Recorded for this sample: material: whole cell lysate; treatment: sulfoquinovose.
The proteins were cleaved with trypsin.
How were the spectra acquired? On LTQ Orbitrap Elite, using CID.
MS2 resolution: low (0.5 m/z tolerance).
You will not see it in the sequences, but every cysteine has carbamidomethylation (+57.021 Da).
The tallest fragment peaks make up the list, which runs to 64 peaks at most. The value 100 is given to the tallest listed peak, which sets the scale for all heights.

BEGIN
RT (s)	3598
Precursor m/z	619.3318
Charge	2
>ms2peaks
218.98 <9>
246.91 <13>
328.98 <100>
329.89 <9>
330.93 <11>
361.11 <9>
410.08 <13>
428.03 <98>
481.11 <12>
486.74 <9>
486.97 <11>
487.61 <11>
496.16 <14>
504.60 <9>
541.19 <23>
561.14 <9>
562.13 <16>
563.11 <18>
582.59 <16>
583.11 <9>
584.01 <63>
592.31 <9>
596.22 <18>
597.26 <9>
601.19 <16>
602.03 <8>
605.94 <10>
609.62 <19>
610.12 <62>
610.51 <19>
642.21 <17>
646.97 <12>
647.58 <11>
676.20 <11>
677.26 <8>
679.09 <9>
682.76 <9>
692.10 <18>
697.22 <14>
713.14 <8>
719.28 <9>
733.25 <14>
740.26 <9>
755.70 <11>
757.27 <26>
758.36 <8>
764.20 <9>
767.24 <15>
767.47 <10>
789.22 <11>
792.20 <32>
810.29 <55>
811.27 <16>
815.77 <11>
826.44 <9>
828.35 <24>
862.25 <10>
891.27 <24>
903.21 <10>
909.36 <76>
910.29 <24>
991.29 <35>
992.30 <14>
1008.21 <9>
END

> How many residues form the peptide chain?
Residues: 11.

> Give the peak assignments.
328.98 is y3 +PGR, 428.03 is y4 +V, 541.19 is y5 +I, 642.21 is y6 +T, 757.27 is y7 +D, 828.35 is y8 +A, 991.29 is y9 +Y, 496.16 is y9²⁺, 246.91 is b2 +VF, 410.08 is b3 +Y, 481.11 is b4 +A, 596.22 is b5 +D, 697.22 is b6 +T, 810.29 is b7 +I, 909.36 is b8 +V, 740.26 is y7-NH3, 679.09 is b6-H2O, 792.20 is b7-H2O, 891.27 is b8-H2O, 218.98 is a2, 610.12 is precursor-H2O²⁺, 597.26 is b5 M+1, 758.36 is y7 M+1, 910.29 is b8 M+1, 992.30 is y9 M+1

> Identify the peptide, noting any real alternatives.
VFYADTIVPGR, 0.99

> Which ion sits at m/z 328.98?
Ion: y3. m/z: 328.98. Corresponds to the last 3 residues (PGR), charge 1+.

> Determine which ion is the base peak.
m/z 328.98 is due to y3, that is, the last 3 residues (PGR), charge 1+.

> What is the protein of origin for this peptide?
N-acyl amino acid synthase FeeM catalytic core domain-containing protein (B5P46_12790, A0A4Q1U529, Rhizobium leguminosarum), residues 168 to 178; it is shared, with other genes numbering 8.